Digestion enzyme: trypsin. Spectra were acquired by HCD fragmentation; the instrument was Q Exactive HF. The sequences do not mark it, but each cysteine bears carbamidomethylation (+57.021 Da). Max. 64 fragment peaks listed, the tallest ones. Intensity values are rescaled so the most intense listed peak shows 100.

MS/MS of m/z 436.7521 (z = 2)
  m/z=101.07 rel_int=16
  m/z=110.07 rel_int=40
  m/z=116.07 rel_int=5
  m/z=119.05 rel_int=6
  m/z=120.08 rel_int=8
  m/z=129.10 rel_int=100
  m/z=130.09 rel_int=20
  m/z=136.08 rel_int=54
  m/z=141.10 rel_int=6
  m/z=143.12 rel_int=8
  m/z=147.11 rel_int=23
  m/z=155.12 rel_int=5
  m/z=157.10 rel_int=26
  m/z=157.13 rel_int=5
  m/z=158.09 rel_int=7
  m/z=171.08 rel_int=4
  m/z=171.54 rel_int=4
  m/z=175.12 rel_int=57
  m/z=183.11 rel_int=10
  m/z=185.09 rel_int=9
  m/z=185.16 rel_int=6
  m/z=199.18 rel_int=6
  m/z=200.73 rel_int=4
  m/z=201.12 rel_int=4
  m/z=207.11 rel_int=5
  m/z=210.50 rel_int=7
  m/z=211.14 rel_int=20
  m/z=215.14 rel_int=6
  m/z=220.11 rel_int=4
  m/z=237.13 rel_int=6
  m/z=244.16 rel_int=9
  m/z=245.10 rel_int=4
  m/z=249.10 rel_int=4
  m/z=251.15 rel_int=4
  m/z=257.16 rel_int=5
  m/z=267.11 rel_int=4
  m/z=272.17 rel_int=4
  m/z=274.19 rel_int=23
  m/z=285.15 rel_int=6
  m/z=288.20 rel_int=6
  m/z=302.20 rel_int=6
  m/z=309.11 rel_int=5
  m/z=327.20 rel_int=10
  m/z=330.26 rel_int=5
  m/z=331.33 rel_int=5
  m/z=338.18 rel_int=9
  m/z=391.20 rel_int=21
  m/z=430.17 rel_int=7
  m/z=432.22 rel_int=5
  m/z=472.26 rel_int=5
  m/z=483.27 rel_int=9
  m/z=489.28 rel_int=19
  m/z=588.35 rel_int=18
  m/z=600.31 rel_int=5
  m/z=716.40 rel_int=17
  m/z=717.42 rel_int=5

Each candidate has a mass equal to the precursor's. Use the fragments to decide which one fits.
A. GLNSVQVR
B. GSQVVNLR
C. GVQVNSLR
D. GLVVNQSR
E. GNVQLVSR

Candidate C: GVQVNSLR.

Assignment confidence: firm, 99%
Interpreted peaks: imm(Q) 101.07, a2 129.10, b2 157.10, y1-17 158.09, y1 175.12, a3 257.16, b3 285.15, y2 288.20, internal VQV 327.20, y4-17 472.26, y4 489.28, y5 588.35, y6 716.40